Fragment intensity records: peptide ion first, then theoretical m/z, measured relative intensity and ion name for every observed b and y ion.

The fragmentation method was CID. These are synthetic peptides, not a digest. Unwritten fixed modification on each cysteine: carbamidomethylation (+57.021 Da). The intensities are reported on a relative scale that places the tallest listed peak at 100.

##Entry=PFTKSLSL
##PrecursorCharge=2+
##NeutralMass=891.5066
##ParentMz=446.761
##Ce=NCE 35
> (132.102 | 3) "y1"
> (219.134 | 13) "y2"
> (245.128 | 25) "b2"
> (332.218 | 1) "y3"
> (337.697 | 2) "b6 2+"
> (346.176 | 6) "b3"
> (381.213 | 10) "b7 2+"
> (419.250 | 3) "y4"
> (474.271 | 3) "b4"
> (547.345 | 7) "y5"
> (561.303 | 2) "b5"
> (648.393 | 100) "y6"
> (674.387 | 9) "b6"
> (761.419 | 12) "b7"
> (795.461 | 27) "y7"
//

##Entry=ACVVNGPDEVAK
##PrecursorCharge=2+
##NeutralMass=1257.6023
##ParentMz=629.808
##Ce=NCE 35
> (218.150 | 7) "y2"
> (232.075 | 29) "b2"
> (317.218 | 6) "y3"
> (331.143 | 57) "b3"
> (430.212 | 31) "b4"
> (446.261 | 5) "y4"
> (514.275 | 3) "y10 2+"
> (544.255 | 23) "b5"
> (594.290 | 7) "y11 2+"
> (601.276 | 9) "b6"
> (658.341 | 35) "y6"
> (715.362 | 79) "y7"
> (813.356 | 5) "b8"
> (829.405 | 100) "y8"
> (928.473 | 81) "y9"
> (942.399 | 4) "b9"
> (1027.542 | 47) "y10"
> (1041.467 | 8) "b10"
> (1112.504 | 7) "b11"
//

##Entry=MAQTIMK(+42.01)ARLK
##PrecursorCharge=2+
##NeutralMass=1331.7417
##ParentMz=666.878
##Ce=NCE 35
> (203.085 | 1) "b2"
> (260.197 | 4) "y2"
> (329.224 | 1) "y5 2+"
> (331.143 | 9) "b3"
> (416.298 | 11) "y3"
> (432.191 | 8) "b4"
> (451.286 | 1) "y7 2+"
> (459.233 | 1) "b8 2+"
> (487.335 | 22) "y4"
> (501.810 | 7) "y8 2+"
> (537.283 | 4) "b9 2+"
> (545.275 | 8) "b5"
> (565.839 | 23) "y9 2+"
> (593.825 | 2) "b10 2+"
> (601.358 | 20) "y10 2+"
> (657.441 | 68) "y5"
> (676.316 | 1) "b6"
> (788.481 | 100) "y6"
> (846.421 | 3) "b7"
> (901.565 | 31) "y7"
> (917.458 | 3) "b8"
> (1002.613 | 32) "y8"
> (1073.559 | 13) "b9"
> (1130.671 | 4) "y9"
> (1186.644 | 15) "b10"
> (1201.708 | 1) "y10"
//

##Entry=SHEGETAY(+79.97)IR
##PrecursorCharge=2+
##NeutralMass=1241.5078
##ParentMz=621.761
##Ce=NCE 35
> (175.119 | 1) "y1"
> (225.098 | 63) "b2"
> (288.203 | 9) "y2"
> (352.162 | 3) "y5 2+"
> (354.141 | 38) "b3"
> (411.162 | 5) "b4"
> (416.684 | 2) "y6 2+"
> (445.194 | 4) "y7 2+"
> (478.163 | 21) "b8 2+"
> (509.716 | 5) "y8 2+"
> (531.233 | 24) "y3"
> (540.205 | 33) "b5"
> (578.245 | 35) "y9 2+"
> (602.270 | 26) "y4"
> (641.253 | 8) "b6"
> (703.317 | 46) "y5"
> (712.290 | 7) "b7"
> (832.360 | 7) "y6"
> (889.382 | 100) "y7"
> (955.319 | 10) "b8"
> (1018.424 | 59) "y8"
> (1068.403 | 14) "b9"
//

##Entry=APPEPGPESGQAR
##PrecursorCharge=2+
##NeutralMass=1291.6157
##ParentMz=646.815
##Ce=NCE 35
> (266.150 | 2) "b3"
> (324.159 | 6) "y6 2+"
> (395.193 | 29) "b4"
> (431.236 | 1) "y4"
> (449.723 | 31) "y9 2+"
> (518.268 | 3) "y5"
> (549.267 | 2) "b6"
> (562.770 | 33) "y11 2+"
> (611.297 | 80) "y12 2+"
> (744.363 | 4) "y7"
> (775.362 | 2) "b8"
> (801.385 | 4) "y8"
> (898.438 | 100) "y9"
> (1027.480 | 3) "y10"
> (1124.533 | 48) "y11"
//

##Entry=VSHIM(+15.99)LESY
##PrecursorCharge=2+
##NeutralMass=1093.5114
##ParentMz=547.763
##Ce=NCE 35
> (182.081 | 26) "y1"
> (269.113 | 61) "y2"
> (324.167 | 2) "b3"
> (398.156 | 4) "y3"
> (413.710 | 5) "b7 2+"
> (437.251 | 5) "b4"
> (457.226 | 28) "b8 2+"
> (511.240 | 11) "y4"
> (584.286 | 18) "b5"
> (658.275 | 4) "y5"
> (697.370 | 16) "b6"
> (771.359 | 2) "y6"
> (826.413 | 100) "b7"
> (913.445 | 45) "b8"
//

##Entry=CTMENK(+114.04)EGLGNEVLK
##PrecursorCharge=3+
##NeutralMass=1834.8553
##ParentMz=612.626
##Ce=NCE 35
> (244.658 | 3) "y4 2+"
> (260.197 | 6) "y2"
> (262.086 | 11) "b2"
> (330.190 | 1) "y6 2+"
> (359.265 | 5) "y3"
> (386.732 | 5) "y7 2+"
> (393.126 | 6) "b3"
> (415.243 | 5) "y8 2+"
> (439.678 | 11) "b6 2+"
> (479.764 | 3) "y9 2+"
> (488.308 | 6) "y4"
> (504.200 | 19) "b7 2+"
> (522.169 | 14) "b4"
> (532.710 | 15) "b8 2+"
> (589.252 | 32) "b9 2+"
> (600.833 | 50) "y10 2+"
> (602.351 | 15) "y5"
> (636.212 | 12) "b5"
> (657.854 | 21) "y11 2+"
> (659.372 | 100) "y6"
> (674.785 | 4) "b11 2+"
> (722.376 | 14) "y12 2+"
> (739.306 | 5) "b12 2+"
> (772.456 | 20) "y7"
> (787.896 | 52) "y13 2+"
> (788.840 | 37) "b13 2+"
> (829.478 | 74) "y8"
> (838.420 | 7) "y14 2+"
> (845.382 | 8) "b14 2+"
> (878.349 | 4) "b6"
> (958.520 | 12) "y9"
> (1007.392 | 3) "b7"
> (1064.414 | 2) "b8"
//

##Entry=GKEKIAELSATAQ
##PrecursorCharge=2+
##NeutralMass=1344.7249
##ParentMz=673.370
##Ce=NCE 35
> (218.114 | 12) "y2"
> (314.195 | 3) "b6 2+"
> (315.166 | 5) "b3"
> (319.161 | 11) "y3"
> (390.198 | 11) "y4"
> (443.261 | 10) "b4"
> (477.230 | 28) "y5"
> (514.293 | 9) "b10 2+"
> (556.345 | 29) "b5"
> (564.817 | 20) "b11 2+"
> (580.812 | 3) "y11 2+"
> (590.314 | 23) "y6"
> (600.335 | 100) "b12 2+"
> (627.382 | 38) "b6"
> (719.357 | 11) "y7"
> (756.425 | 37) "b7"
> (790.394 | 15) "y8"
> (869.509 | 84) "b8"
> (903.478 | 5) "y9"
> (956.541 | 29) "b9"
> (1027.578 | 35) "b10"
> (1031.573 | 6) "y10"
> (1128.626 | 37) "b11"
> (1160.616 | 9) "y11"
> (1199.663 | 56) "b12"
//

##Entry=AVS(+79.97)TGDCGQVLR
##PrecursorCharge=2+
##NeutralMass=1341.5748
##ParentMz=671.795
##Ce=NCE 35
> (288.203 | 64) "y2"
> (338.111 | 32) "b3"
> (387.271 | 77) "y3"
> (424.208 | 14) "y7 2+"
> (439.159 | 6) "b4"
> (496.180 | 11) "b5"
> (503.243 | 17) "y9 2+"
> (515.330 | 37) "y4"
> (572.352 | 66) "y5"
> (586.742 | 100) "y10 2+"
> (611.207 | 50) "b6"
> (636.276 | 34) "y11 2+"
> (732.382 | 58) "y6"
> (771.238 | 7) "b7"
> (828.259 | 4) "b8"
> (847.409 | 38) "y7"
> (904.431 | 87) "y8"
> (956.318 | 15) "b9"
> (1005.478 | 53) "y9"
> (1055.386 | 11) "b10"
> (1168.470 | 17) "b11"
> (1172.477 | 34) "y10"
//

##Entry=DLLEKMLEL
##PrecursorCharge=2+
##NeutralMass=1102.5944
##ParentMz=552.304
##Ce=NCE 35
> (229.118 | 34) "b2"
> (261.145 | 16) "y2"
> (342.202 | 22) "b3"
> (374.229 | 8) "y3"
> (422.236 | 2) "b7 2+"
> (438.249 | 29) "y7 2+"
> (471.245 | 20) "b4"
> (486.757 | 47) "b8 2+"
> (494.791 | 2) "y8 2+"
> (505.269 | 8) "y4"
> (599.340 | 6) "b5"
> (633.364 | 29) "y5"
> (730.380 | 11) "b6"
> (762.407 | 69) "y6"
> (843.464 | 76) "b7"
> (875.491 | 74) "y7"
> (972.507 | 100) "b8"
//

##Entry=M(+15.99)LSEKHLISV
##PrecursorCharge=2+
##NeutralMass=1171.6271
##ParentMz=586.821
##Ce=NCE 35
> (205.118 | 8) "y2"
> (261.127 | 10) "b2"
> (318.202 | 3) "y3"
> (348.159 | 2) "b3"
> (371.681 | 5) "b6 2+"
> (428.223 | 36) "b7 2+"
> (431.286 | 2) "y4"
> (456.761 | 2) "y8 2+"
> (477.201 | 4) "b4"
> (484.765 | 100) "b8 2+"
> (513.303 | 1) "y9 2+"
> (528.281 | 45) "b9 2+"
> (568.345 | 16) "y5"
> (696.440 | 4) "y6"
> (742.355 | 2) "b6"
> (825.483 | 4) "y7"
> (855.439 | 17) "b7"
> (912.515 | 13) "y8"
> (968.523 | 15) "b8"
//

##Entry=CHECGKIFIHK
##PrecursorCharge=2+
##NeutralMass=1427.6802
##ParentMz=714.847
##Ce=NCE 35
> (284.172 | 10) "y2"
> (298.097 | 25) "b2"
> (397.256 | 3) "y3"
> (427.139 | 11) "b3"
> (516.723 | 1) "b8 2+"
> (544.324 | 23) "y4"
> (566.303 | 3) "y9 2+"
> (573.265 | 2) "b9 2+"
> (587.170 | 11) "b4"
> (634.832 | 5) "y10 2+"
> (641.795 | 100) "b10 2+"
> (644.192 | 8) "b5"
> (657.408 | 12) "y5"
> (772.286 | 6) "b6"
> (785.503 | 4) "y6"
> (842.525 | 8) "y7"
> (885.371 | 8) "b7"
> (1002.555 | 22) "y8"
> (1032.439 | 5) "b8"
> (1131.598 | 17) "y9"
> (1145.523 | 30) "b9"
> (1282.582 | 3) "b10"
//

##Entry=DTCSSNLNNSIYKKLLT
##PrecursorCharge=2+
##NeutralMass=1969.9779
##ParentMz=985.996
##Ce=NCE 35
> (377.113 | 2) "b3"
> (464.145 | 2) "b4"
> (474.329 | 9) "y4"
> (483.305 | 11) "y8 2+"
> (551.177 | 2) "b5"
> (602.424 | 8) "y5"
> (665.220 | 3) "b6"
> (749.336 | 2) "b13 2+"
> (754.428 | 3) "y13 2+"
> (765.487 | 15) "y6"
> (778.304 | 16) "b7"
> (797.944 | 6) "y14 2+"
> (813.383 | 5) "b14 2+"
> (869.925 | 83) "b15 2+"
> (878.571 | 15) "y7"
> (892.346 | 5) "b8"
> (926.467 | 100) "b16 2+"
> (928.483 | 49) "y16 2+"
> (965.603 | 5) "y8"
> (1006.389 | 4) "b9"
> (1079.646 | 6) "y9"
> (1093.422 | 4) "b10"
> (1193.689 | 12) "y10"
> (1206.505 | 6) "b11"
> (1306.773 | 6) "y11"
> (1369.569 | 7) "b12"
> (1420.816 | 4) "y12"
> (1497.664 | 4) "b13"
> (1507.848 | 4) "y13"
> (1594.880 | 3) "y14"
> (1625.759 | 5) "b14"
//